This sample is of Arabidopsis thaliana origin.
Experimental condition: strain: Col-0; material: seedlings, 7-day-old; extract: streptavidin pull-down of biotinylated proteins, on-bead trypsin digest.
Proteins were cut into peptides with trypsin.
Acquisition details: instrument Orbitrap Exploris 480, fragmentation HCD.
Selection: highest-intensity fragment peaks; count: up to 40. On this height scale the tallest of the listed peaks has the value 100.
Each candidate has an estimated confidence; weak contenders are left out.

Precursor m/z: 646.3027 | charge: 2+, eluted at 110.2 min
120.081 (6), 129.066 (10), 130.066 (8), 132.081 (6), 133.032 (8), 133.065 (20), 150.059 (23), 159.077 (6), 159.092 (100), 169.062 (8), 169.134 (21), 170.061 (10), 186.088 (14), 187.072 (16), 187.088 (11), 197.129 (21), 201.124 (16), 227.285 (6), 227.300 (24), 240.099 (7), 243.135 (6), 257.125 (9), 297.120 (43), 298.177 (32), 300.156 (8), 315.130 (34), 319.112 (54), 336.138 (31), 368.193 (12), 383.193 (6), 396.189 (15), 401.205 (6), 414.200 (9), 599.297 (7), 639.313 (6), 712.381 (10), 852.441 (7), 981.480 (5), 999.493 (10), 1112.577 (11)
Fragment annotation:
159.092: immonium W
297.120: b3-H2O
315.130: b3
336.138: y2
150.059: y1
187.072: b2
257.125: internal-QQ
300.156: internal-IEG
169.062: b2-H2O
243.135: internal-IE
401.205: internal-TIEG
159.077: a2
639.313: b6-H2O
Putative IDs:
1. GEQQTIEGLWM (confidence 65%)